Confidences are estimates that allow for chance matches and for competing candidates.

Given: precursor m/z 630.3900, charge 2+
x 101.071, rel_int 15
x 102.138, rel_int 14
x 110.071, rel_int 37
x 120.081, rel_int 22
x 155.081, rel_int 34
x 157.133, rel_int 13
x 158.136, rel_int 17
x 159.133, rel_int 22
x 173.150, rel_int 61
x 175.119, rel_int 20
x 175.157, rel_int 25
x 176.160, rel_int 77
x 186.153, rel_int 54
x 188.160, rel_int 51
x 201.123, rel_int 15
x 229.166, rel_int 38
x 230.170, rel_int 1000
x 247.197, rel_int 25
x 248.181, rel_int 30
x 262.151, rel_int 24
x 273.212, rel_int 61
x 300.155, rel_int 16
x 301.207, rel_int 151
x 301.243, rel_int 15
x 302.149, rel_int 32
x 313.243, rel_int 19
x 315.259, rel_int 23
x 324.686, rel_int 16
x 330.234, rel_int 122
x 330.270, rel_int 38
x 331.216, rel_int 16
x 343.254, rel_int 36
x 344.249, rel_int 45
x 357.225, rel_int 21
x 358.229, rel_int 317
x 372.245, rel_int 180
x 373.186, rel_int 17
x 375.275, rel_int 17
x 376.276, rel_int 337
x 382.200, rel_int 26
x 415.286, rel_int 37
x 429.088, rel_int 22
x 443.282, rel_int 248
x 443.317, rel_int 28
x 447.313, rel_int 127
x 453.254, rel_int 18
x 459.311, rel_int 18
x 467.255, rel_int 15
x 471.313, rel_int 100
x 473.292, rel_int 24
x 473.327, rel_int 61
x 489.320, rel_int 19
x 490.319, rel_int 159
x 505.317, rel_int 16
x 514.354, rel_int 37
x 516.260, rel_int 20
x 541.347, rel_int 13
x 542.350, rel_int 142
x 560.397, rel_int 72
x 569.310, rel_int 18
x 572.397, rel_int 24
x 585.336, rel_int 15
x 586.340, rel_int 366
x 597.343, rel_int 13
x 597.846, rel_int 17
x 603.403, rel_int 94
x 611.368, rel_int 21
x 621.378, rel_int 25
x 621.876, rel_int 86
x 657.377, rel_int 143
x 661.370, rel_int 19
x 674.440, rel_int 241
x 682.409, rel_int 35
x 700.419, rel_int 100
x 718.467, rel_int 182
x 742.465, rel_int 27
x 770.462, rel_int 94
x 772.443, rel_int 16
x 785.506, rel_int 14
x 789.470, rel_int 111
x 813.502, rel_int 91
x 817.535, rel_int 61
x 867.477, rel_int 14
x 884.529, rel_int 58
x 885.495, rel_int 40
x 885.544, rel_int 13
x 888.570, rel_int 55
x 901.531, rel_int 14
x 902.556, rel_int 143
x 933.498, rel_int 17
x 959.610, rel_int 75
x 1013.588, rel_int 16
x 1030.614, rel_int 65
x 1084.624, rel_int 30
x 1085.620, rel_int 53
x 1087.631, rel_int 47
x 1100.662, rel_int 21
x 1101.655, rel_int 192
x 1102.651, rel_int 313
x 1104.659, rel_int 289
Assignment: (tmt)-QLDALNK(tmt)
Assignment confidence: very strong
Alternatives: none close
Modifications: a TMT 6/10/11-plex tag on the N-terminus and a TMT 6/10/11-plex tag on K7; Calculated monoisotopic mass: 1258.7651 Da; Precursor mass error: +0.3 ppm; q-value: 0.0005; Order taken from the database: none
Labelled peaks:
m/z 376.276: y1
m/z 490.319: y2
m/z 603.403: y3
m/z 674.440: y4
m/z 789.470: y5
m/z 902.556: y6
m/z 358.229: b1
m/z 471.313: b2
m/z 586.340: b3
m/z 657.377: b4
m/z 770.462: b5
m/z 473.292: y2-NH3
m/z 772.443: y5-NH3
m/z 569.310: b3-NH3
m/z 867.477: b6-NH3
m/z 330.234: a1
m/z 443.317: a2
m/z 742.465: a5
m/z 621.876: prec-NH3++
m/z 300.155: internal LDA
m/z 101.071: immonium Q
m/z 230.170: whole tag

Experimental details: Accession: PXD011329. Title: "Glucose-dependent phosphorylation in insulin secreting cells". The sample originates from Rattus norvegicus. Proteins were digested with trypsin. The experiment used LTQ Orbitrap Elite as its mass spectrometer.